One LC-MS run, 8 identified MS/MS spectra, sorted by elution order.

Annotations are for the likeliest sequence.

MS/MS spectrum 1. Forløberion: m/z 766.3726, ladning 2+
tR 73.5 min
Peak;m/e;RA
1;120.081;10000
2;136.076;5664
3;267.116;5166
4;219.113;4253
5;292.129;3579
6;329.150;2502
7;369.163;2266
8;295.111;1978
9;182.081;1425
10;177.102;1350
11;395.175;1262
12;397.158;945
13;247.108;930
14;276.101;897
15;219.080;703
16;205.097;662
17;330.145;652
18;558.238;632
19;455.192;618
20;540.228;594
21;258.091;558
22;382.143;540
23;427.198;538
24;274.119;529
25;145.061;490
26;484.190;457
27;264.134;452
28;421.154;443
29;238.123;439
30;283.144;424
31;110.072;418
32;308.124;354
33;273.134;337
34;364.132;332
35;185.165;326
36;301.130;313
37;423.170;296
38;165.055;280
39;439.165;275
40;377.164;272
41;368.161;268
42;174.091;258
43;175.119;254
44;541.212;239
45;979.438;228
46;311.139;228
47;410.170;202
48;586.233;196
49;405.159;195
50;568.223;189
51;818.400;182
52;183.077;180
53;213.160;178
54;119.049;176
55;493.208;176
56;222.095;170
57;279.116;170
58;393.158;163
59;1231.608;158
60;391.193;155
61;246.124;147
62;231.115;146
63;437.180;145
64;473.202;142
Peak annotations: y1 +R = 175.12; y3 +TD = 391.19; y8 = 818.40; y11 +WNI = 1231.61; b2 +HY = 301.13; a2 = 273.13; Imm-H = 110.07; Imm-Y = 136.08
Putative peptide: HYWNIGIAADTDR, probability 0.85
Monoisotopic mass: 1530.7215 Da; Matched intensity: 13%

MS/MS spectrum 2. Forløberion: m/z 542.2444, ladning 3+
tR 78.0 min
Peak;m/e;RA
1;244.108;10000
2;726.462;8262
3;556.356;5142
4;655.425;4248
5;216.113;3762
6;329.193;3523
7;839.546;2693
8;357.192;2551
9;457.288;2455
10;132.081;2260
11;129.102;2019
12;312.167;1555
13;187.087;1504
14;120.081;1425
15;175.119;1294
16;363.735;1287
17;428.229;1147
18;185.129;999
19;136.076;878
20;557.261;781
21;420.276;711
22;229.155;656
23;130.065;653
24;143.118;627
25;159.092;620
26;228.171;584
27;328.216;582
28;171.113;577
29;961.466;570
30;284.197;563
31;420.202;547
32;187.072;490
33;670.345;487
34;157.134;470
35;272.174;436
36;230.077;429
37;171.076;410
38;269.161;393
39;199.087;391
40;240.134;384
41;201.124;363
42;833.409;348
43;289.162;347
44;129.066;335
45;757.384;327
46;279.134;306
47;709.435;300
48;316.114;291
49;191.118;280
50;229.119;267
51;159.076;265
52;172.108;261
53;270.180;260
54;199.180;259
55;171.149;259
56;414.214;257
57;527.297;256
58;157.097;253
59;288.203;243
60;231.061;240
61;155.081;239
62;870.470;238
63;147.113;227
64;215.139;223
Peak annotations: y1 +R = 175.12; y3 +GG = 289.16; y4 +M = 420.20; y5 +H = 557.26; y5++ = 279.13; y6 +L = 670.35; y7 +Y = 833.41; y9 +GA = 961.47; Imm-F = 120.08; Imm-Y = 136.08
Putative peptide: TDNDAFGAYLHMGGR, probability 0.90
Monoisotopic mass: 1623.7100 Da; Matched intensity: 9%

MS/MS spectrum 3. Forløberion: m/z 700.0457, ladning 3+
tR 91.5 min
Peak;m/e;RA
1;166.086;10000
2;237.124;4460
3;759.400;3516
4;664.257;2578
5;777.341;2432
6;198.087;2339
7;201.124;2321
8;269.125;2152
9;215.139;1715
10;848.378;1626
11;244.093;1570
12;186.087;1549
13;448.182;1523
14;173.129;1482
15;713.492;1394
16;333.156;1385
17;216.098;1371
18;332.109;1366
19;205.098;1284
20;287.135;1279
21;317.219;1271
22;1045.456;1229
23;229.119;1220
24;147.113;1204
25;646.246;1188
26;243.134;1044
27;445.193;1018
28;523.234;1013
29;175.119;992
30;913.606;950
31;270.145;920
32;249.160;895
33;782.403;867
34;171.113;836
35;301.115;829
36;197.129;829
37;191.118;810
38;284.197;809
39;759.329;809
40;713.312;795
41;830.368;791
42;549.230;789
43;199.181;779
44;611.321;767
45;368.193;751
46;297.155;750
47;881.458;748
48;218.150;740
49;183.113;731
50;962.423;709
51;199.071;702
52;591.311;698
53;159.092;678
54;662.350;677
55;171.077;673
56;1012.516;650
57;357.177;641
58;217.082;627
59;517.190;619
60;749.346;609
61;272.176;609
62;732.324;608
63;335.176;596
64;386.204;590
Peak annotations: y1 +K = 147.11; y6 = 591.31; y7 +A = 662.35; y8 +P = 759.40; b7 = 782.40; b9 +VM = 1012.52; a3 = 284.20
Putative peptide: IPTLNNEVMLTIPAGTQTGK, probability 0.85
Monoisotopic mass: 2097.1140 Da; Matched intensity: 10%

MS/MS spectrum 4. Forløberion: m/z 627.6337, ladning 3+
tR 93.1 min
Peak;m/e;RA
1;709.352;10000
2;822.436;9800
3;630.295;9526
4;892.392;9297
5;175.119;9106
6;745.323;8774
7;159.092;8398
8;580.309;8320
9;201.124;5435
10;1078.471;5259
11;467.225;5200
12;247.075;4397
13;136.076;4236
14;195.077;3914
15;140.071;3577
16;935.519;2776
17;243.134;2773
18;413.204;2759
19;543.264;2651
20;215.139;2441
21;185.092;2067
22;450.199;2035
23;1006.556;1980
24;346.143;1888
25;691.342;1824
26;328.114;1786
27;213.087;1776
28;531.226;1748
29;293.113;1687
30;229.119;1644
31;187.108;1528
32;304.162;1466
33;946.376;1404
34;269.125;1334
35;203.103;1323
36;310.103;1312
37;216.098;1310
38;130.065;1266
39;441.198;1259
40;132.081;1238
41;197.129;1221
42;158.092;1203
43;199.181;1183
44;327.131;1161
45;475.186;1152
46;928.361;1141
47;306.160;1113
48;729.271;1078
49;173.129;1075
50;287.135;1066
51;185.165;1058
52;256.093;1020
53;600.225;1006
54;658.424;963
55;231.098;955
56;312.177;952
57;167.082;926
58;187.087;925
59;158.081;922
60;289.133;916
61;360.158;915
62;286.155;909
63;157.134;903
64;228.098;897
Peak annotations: y1 +R = 175.12; y2 +E = 304.16; y3 +Y = 467.23; y4 +I = 580.31; y5 +E = 709.35; y6 +L = 822.44; y7 +L = 935.52; y8 +A = 1006.56; b9 = 946.38; y1-NH3 = 158.09; y2-H2O = 286.16; y2-NH3 = 287.14; y3-NH3 = 450.20; y5-H2O = 691.34; b3-H2O = 256.09; b6-H2O = 600.23; b7-H2O = 729.27; b9-H2O = 928.36; Imm-Y = 136.08
Putative peptide: DGTENTEQALLEIYER, probability 0.99
Monoisotopic mass: 1879.8800 Da; Matched intensity: 37%
Likely co-fragmented peptide: ETDIMDVWFDSGSSHR, 3+, precursor 627.94. Ions: b2 = 231.10; y2 = 312.18; y5 = 543.26; y6 = 630.30; y7 = 745.32; y8 = 892.39; y9 = 1078.47

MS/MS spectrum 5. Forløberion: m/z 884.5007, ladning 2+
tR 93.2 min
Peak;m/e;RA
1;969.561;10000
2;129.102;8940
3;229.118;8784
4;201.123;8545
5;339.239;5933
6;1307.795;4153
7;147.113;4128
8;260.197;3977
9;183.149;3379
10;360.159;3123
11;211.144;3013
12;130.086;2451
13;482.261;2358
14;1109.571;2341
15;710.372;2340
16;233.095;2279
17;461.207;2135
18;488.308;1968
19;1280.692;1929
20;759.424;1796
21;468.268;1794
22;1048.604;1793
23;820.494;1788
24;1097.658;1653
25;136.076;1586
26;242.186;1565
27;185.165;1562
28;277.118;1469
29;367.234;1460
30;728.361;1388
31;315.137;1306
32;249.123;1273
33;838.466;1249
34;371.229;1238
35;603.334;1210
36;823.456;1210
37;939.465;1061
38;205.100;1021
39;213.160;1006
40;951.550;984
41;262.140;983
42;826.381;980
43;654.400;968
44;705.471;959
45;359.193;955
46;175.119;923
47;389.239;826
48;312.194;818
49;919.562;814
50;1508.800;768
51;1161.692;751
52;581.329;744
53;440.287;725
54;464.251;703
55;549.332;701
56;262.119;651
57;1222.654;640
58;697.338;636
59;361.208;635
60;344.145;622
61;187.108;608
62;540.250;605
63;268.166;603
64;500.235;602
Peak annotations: y1 +K = 147.11; y2 +I = 260.20; y3 +E = 389.24; y4 +V = 488.31; y5 +D = 603.33; y7 +GV = 759.42; y9 +PI = 969.56; y10 +K = 1097.66; y10++ = 549.33; y12 +PL = 1307.80; y12++ = 654.40; b2 +DI = 229.12; b3 +M = 360.16; b4 +T = 461.21; b12 = 1280.69; b14 +VE = 1508.80; y1-H2O = 129.10; y1-NH3 = 130.09; y2-H2O = 242.19; y3-H2O = 371.23; y9-H2O = 951.55; b5-H2O = 540.25; a2 = 201.12; internal PL-CO = 183.15; internal MT-CO = 205.10; internal PL = 211.14; internal MT = 233.10; internal PIG = 268.17; internal TPL = 312.19; internal PLK = 339.24; internal DVE = 344.15; internal PIGV = 367.23; internal TPLK = 440.29; internal PIGVD = 482.26; internal PIGVDV = 581.33
Putative peptide: DIMTPLKPIGVDVEIK, probability 0.99
Monoisotopic mass: 1766.9852 Da; Matched intensity: 74%

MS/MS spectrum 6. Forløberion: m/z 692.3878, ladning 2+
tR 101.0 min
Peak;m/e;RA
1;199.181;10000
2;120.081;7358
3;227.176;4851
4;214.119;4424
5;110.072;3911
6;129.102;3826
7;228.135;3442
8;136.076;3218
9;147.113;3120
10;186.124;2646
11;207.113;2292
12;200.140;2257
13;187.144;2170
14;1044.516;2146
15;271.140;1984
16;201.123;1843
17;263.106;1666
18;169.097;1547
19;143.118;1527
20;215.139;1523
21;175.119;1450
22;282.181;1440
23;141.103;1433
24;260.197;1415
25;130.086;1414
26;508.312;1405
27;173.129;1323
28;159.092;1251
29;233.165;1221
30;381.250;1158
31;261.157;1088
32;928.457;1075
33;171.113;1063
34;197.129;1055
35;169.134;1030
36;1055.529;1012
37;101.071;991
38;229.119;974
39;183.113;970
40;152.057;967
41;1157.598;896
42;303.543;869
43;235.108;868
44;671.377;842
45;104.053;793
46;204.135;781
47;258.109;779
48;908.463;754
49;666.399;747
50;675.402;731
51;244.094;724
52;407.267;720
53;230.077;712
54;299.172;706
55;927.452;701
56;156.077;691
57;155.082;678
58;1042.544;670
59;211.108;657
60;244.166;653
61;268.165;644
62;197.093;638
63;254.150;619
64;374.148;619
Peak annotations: y1 +K = 147.11; y2 +L = 260.20; y3 +F = 407.27; y4 +T = 508.31; y5 +Y = 671.38; y10 = 1044.52; y11 +I = 1157.60; b2 +II = 227.18; y1-H2O = 129.10; y1-NH3 = 130.09; a2 = 199.18; internal IGG = 228.14; Imm-M = 104.05; Imm-F = 120.08; Imm-Y = 136.08
Putative peptide: IIIGGGMAYTFLK, probability 0.99
Monoisotopic mass: 1382.7632 Da; Matched intensity: 42%

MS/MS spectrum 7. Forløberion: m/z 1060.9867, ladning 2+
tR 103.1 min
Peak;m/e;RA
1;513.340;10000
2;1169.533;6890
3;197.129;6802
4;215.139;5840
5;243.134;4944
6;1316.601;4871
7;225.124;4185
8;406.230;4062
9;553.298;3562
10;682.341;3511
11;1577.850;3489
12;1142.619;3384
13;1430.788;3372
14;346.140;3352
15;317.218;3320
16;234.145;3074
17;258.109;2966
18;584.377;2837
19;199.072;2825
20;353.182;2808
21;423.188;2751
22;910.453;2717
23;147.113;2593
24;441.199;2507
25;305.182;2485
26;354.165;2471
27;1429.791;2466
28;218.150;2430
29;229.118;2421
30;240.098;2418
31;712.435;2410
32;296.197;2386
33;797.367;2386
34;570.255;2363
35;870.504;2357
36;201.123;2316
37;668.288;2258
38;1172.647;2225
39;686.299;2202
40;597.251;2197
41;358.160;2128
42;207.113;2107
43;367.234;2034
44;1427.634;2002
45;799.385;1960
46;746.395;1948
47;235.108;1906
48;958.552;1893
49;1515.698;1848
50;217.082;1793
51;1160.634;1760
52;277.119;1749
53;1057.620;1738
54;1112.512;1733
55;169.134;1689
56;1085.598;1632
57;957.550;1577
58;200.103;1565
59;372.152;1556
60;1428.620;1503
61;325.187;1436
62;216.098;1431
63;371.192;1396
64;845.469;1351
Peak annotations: y1 +K = 147.11; y2 +S = 234.15; y3 +A = 305.18; y4 +T = 406.23; y5 +F = 553.30; y6 +E = 682.34; y7 +D = 797.37; y8 +L = 910.45; y10 +SD = 1112.51; y11 +G = 1169.53; y12 +F = 1316.60; y14 +AQ = 1515.70; b2 +EL = 243.13; y13-NH3 = 1427.63; b2-H2O = 225.12; b3-H2O = 354.17; b4-H2O = 441.20; a2 = 215.14; internal LDE = 358.16
Putative peptide: ELESFAQFGSDLDEFTASK, probability 0.99
Monoisotopic mass: 2119.9586 Da; Matched intensity: 36%

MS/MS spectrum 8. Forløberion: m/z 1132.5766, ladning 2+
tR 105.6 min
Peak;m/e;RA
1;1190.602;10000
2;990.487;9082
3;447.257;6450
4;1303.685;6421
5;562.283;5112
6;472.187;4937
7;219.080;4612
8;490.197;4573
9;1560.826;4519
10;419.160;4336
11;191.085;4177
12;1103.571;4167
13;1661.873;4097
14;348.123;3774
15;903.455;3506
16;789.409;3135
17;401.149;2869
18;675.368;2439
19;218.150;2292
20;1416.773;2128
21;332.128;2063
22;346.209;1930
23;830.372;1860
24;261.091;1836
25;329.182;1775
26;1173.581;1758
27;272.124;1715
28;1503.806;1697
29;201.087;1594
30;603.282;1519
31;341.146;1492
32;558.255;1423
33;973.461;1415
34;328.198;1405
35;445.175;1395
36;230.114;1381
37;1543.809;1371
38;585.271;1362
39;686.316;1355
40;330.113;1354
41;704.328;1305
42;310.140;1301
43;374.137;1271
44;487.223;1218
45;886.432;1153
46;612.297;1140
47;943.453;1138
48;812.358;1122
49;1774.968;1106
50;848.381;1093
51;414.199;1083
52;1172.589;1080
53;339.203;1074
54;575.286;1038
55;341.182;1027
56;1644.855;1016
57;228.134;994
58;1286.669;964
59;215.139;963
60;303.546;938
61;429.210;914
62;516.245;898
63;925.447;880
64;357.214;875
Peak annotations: y2 +AK = 218.15; y3 +Q = 346.21; y4 +T = 447.26; y5 +D = 562.28; y6 +L = 675.37; y7 +N = 789.41; y8 +N = 903.46; y9 +S = 990.49; y10 +L = 1103.57; y11 +S = 1190.60; y12 +L = 1303.69; y13 +L = 1416.77; y14 +S = 1503.81; y15 +G = 1560.83; y16 +T = 1661.87; y17 +L = 1774.97; b2 +SM = 219.08; b3 +E = 348.12; b4 +A = 419.16; b5 +A = 490.20; b6 +L = 603.28; b7 +T = 704.33; b9 +GS = 848.38; y3-H2O = 328.20; y3-NH3 = 329.18; y8-NH3 = 886.43; y9-NH3 = 973.46; y11-H2O = 1172.59; y11-NH3 = 1173.58; y12-NH3 = 1286.67; y15-NH3 = 1543.81; y16-NH3 = 1644.86; b3-H2O = 330.11; b4-H2O = 401.15; b5-H2O = 472.19; b6-H2O = 585.27; b7-H2O = 686.32; b9-H2O = 830.37; b10-H2O = 943.45; a2 = 191.09; a6 = 575.29; internal EA = 201.09; internal LT = 215.14; internal NL = 228.13; internal TQ = 230.11; internal ME = 261.09; internal EAA = 272.12; internal MEA = 332.13; internal AALT = 357.21; internal LSNN = 429.21
Putative peptide: SMEAALTGSLLSLSNNLDTQAK, probability 0.99
Monoisotopic mass: 2263.1366 Da; Matched intensity: 89%

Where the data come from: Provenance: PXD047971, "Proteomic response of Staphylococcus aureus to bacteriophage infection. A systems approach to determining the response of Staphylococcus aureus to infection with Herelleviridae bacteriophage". The biological source of the sample is Staphylococcus aureus. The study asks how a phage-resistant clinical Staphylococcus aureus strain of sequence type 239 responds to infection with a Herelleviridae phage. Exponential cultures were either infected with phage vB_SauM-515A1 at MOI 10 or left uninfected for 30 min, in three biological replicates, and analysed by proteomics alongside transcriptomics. Experimental condition: strain: SA191REV (sequence type 239); material: cells; medium: LB. Digestion enzyme: trypsin. Run on Q Exactive HF.